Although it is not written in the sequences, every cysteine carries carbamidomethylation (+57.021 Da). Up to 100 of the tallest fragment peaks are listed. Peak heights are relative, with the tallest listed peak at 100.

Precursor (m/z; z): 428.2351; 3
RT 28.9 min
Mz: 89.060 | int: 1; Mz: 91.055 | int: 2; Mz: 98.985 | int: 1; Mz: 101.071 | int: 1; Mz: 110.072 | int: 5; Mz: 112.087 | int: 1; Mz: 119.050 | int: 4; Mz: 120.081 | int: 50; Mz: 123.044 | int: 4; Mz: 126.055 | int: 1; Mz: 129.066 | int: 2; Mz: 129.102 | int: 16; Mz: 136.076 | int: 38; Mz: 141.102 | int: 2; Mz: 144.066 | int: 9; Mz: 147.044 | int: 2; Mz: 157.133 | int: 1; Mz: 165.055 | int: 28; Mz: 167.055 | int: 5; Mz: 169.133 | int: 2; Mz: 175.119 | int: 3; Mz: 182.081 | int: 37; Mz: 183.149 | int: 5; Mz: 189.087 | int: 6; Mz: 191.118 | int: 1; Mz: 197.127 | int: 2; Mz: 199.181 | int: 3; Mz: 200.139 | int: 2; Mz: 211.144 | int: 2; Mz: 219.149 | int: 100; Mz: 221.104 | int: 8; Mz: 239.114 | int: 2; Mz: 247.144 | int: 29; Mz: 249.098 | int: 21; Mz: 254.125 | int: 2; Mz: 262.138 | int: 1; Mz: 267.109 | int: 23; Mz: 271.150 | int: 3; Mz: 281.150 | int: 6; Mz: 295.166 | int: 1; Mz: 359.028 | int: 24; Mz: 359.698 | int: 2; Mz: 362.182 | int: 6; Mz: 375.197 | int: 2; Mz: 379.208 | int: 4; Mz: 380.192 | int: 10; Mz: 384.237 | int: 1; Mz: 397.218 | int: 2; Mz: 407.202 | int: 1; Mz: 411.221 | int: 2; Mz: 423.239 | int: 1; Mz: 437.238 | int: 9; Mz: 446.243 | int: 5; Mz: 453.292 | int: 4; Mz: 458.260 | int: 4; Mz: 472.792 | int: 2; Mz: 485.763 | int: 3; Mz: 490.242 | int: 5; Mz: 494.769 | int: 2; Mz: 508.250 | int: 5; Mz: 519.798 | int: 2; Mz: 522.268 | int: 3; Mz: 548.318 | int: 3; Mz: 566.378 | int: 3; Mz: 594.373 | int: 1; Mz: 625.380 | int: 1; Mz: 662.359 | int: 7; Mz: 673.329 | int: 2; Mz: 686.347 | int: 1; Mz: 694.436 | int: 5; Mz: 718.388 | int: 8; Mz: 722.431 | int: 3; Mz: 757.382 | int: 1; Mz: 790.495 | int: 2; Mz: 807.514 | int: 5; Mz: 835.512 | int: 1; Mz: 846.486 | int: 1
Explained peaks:
* 182.08 = y1 +Y
* 295.17 = y2 +I
* 548.32 = y4 +RP
* 662.36 = y5 +N
* 267.11 = b2 +EH
* 380.19 = b3 +L
* 508.25 = b4 +Q
* 446.24 = b7 2+ +LNR
* 494.77 = b8 2+ +P
* 249.10 = b2-H2O
* 362.18 = b3-H2O
* 490.24 = b4-H2O
* 437.24 = b7-H2O 2+
* 485.76 = b8-H2O 2+
* 239.11 = a2
* 379.21 = internal HLQ
* 384.24 = internal LNR
* 101.07 = imm(Q)
* 110.07 = imm(H)
* 112.09 = imm(R-NH3)
* 136.08 = imm(Y)
First choice: EHLQLNRPIY
Conf.: secure, 99%
Mods: none | Formula: C58H91N17O16 | Precursor mass error: +0.4 ppm | Backbone bonds with an ion: 8 of 9 | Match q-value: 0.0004 | From protein: Methionine adenosyltransferase (metK, A0A0H3C5U2) | Precursor neutral mass: 1281.683 Da | Cleavage: one end was not made by the enzyme | Order taken from the database: E1-H2

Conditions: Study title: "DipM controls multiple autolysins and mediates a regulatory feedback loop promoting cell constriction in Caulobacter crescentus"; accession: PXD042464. The specimen is from Caulobacter vibrioides. Recorded for this sample: strain: NA1000 derivative; material: cells; extract: anti-FLAG co-immunoprecipitation after formaldehyde crosslinking. Cleavage enzyme: trypsin. The spectra come from Q Exactive Plus, and fragmentation was by HCD.